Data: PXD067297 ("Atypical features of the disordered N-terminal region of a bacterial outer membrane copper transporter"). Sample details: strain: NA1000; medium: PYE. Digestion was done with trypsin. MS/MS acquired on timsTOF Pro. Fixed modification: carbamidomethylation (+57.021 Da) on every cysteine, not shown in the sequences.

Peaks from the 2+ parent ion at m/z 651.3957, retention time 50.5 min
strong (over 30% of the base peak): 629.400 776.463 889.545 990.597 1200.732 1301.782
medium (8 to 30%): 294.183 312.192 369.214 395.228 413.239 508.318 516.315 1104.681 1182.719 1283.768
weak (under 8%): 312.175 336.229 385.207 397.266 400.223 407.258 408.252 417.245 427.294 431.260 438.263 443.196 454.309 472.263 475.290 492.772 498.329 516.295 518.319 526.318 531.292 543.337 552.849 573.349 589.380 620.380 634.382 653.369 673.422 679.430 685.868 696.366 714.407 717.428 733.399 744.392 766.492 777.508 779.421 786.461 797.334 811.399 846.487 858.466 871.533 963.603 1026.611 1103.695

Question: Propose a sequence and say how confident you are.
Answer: TPLTIFLVNGVK (0.99)

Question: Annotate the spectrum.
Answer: y4 = 417.245; y5 = 516.315; y6 = 629.400; y7 = 776.463; y8 = 889.545; y9 = 990.597; y10 = 1103.695; y11 = 1200.732; b3 = 312.192; b4 = 413.239; b5 = 526.318; b7 = 786.461; y4-17 = 400.223; y10-18^2+ = 543.337; y11-18 = 1182.719; b3-18 = 294.183; b4-18 = 395.228; b5-18 = 508.318; a5 = 498.329; precursor = 1301.782; int LTIF = 475.290

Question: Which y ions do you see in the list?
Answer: y4, y5, y6, y7, y8, y9, y10 and y11.

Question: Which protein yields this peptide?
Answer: RNA-binding protein Hfq (hfq, B8GW92), residues 22 to 33.

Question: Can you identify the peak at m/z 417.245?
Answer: You are looking at y4 at m/z 417.245, which corresponds to the last 4 residues (NGVK), charge 1+.